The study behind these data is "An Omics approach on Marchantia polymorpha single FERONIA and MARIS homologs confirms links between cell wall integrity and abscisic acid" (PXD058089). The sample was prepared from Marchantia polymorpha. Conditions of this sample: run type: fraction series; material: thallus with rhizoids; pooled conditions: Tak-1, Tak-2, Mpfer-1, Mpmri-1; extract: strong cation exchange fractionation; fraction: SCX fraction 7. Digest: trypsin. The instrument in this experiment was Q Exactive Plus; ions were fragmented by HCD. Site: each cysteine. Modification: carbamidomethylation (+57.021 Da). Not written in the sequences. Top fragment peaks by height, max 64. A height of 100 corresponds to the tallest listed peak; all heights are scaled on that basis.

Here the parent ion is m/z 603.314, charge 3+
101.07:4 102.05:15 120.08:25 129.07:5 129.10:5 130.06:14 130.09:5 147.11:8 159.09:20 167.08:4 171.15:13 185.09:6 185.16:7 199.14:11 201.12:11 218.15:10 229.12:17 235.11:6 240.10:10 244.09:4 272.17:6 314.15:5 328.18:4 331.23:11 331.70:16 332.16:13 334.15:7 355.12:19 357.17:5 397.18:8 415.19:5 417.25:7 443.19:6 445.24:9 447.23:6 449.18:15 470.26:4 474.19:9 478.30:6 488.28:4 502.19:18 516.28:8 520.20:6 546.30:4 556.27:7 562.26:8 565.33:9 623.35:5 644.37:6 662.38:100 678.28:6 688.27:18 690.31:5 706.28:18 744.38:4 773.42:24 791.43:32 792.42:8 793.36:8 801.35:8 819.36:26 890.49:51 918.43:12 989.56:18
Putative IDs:
#1 EQDFWLVVEPSFLAK (almost certain)
Intensity explained: 85%
Cleavages seen: 11 of 14
Measured neutral mass: 1806.920 Da
Assigned peaks:
101.07 4 Q immonium
102.05 15 a1
120.08 25 F immonium
129.07 5 n/a
129.10 5 y1-18
130.06 14 n/a
130.09 5 y1-17
147.11 8 y1
159.09 20 W immonium
167.08 4 PS-18 internal
171.15 13 VV-28 internal
185.09 6 PS internal
185.16 7 n/a
199.14 11 VV internal
201.12 11 y2-17
218.15 10 y2
229.12 17 VE internal
235.11 6 SF internal
240.10 10 b2-18
244.09 4 QD internal
272.17 6 n/a
314.15 5 PSF-18 internal
328.18 4 VVE internal
331.23 11 y3
331.70 16 y6^2
332.16 13 PSF internal
334.15 7 FW internal
355.12 19 b3-18
357.17 5 n/a
397.18 8 n/a
415.19 5 n/a
417.25 7 n/a
443.19 6 n/a
445.24 9 PSFL internal
447.23 6 FWL internal
449.18 15 DFW internal
470.26 4 n/a
474.19 9 n/a
478.30 6 y4
488.28 4 n/a
502.19 18 b4-18
516.28 8 PSFLA internal
520.20 6 b4
546.30 4 FWLV internal
556.27 7 n/a
562.26 8 DFWL internal
565.33 9 y5
623.35 5 n/a
644.37 6 y6-18
662.38 100 y6
678.28 6 a5
688.27 18 b5-18
690.31 5 n/a
706.28 18 b5
744.38 4 n/a
773.42 24 y7-18
791.43 32 y7
792.42 8 n/a
793.36 8 n/a
801.35 8 b6-18
819.36 26 b6
890.49 51 y8
918.43 12 b7
989.56 18 y9